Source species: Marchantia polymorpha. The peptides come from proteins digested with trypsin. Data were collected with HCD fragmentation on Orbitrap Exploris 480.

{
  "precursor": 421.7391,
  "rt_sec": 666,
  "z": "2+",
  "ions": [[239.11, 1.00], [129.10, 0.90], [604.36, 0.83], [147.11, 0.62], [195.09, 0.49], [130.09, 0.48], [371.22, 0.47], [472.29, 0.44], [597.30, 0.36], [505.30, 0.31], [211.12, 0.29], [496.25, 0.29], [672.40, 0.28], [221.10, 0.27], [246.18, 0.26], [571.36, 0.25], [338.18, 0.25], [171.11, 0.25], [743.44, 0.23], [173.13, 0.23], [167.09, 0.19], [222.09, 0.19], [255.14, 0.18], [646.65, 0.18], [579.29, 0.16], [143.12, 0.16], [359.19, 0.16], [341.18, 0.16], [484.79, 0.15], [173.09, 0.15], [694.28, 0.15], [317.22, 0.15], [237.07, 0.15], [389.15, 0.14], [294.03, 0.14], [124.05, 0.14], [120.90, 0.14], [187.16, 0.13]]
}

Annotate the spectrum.
147.11 [y1] | 246.18 [y2] | 317.22 [y3] | 505.30 [y5] | 604.36 [y6] | 371.22 [y7(2+)] | 239.11 [b2] | 338.18 [b3] | 597.30 [b6] | 129.10 [y1-H2O] | 130.09 [y1-NH3] | 221.10 [b2-H2O] | 579.29 [b6-H2O] | 211.12 [a2] | 143.12 [int. AV-CO] | 171.11 [int. AV] | 173.09 [int. TA] | 359.19 [int. VSTA]

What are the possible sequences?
{"THVSTAVK": "99%"}

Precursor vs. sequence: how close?
theoretical_mz=421.7402; error=-2.5 ppm.